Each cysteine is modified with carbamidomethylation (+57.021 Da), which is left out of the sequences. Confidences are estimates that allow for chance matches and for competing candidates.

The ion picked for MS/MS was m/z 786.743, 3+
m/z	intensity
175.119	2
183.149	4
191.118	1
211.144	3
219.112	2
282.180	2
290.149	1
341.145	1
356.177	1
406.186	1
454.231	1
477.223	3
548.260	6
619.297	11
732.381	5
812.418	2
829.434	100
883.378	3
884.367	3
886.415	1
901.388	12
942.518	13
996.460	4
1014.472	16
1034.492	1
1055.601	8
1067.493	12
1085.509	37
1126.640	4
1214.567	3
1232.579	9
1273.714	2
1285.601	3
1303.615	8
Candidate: QATGLDEDALAFALLPLAAACAR
Certainty: 0.99
PTMs: only the fixed ones
Molecular formula: C103H168N28O33S
Theoretical neutral mass: 2357.2049 Da
Explained intensity: 98%
Protein match: Cytidine deaminase (cdd, A0A330GHS0)
Neutral mass: 2357.207 Da
Order not fixed by the main ion series: Q1-A9, C21-A22
Interpreted peaks: 175.119: y1, 183.149: int LP-28, 191.118: int AF-28, 211.144: int LP, 219.112: int AF, 282.180: int PLA, 290.149: int AFA, 341.145: b4-17, 406.186: y3, 454.231: b5-17, 477.223: y4, 548.260: y5, 619.297: y6, 732.381: y7, 829.434: y8, 883.378: b9-18, 884.367: b9-17, 901.388: b9, 942.518: y9, 996.460: b10-18, 1014.472: b10, 1055.601: y10, 1067.493: b11-18, 1085.509: b11, 1126.640: y11, 1214.567: b12-18, 1232.579: b12, 1273.714: y12, 1285.601: b13-18, 1303.615: b13

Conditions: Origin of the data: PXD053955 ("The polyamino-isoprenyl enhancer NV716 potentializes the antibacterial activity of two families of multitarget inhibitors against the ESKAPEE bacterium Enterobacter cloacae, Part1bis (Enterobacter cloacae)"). Organism(s): Enterobacter cloacae. Recorded for this sample: strain: ATCC 23355; material: cell lysate; extract: streptavidin enrichment of click-labelled proteins. Digestion enzyme: trypsin. Note that the instrument was Q Exactive Plus. Multiply charged fragments may be listed at their singly charged m/z, since the data were charge-deconvoluted.